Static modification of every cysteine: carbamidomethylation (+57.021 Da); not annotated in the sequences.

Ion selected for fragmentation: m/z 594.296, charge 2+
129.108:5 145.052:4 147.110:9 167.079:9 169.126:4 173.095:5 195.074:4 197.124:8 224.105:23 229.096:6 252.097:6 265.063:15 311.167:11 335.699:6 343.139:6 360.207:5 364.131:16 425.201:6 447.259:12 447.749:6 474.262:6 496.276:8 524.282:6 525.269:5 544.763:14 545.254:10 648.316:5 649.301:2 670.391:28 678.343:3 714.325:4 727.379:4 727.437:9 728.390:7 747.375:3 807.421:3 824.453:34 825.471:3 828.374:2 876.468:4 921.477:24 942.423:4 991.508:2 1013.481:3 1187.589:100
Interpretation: VPS(ph)PGPVNNVK
Reliability: confident
Elemental formula: C49H83N14O18P
Calculated mass: 1186.5747 Da
Explained intensity: 49%
Bond coverage: 6 of 10
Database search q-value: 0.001
Order not fixed by the main ion series: P2-S3, P4-G5, P6-V7, V10-K11
Fragment matches: 1187.589 (p+); 824.453 (y8+); 670.391 (y6+); 364.131 (b3+); 544.763 (y10++); 474.262 (y4+); 524.282 (PVNNV internal); 335.699 (y6++); 942.423 (b9+); 714.325 (b7+); 807.421 (y8-NH3+); 828.374 (b8+)

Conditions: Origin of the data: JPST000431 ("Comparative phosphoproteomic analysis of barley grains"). Digest: trypsin. Spectra were acquired on TripleTOF 5600.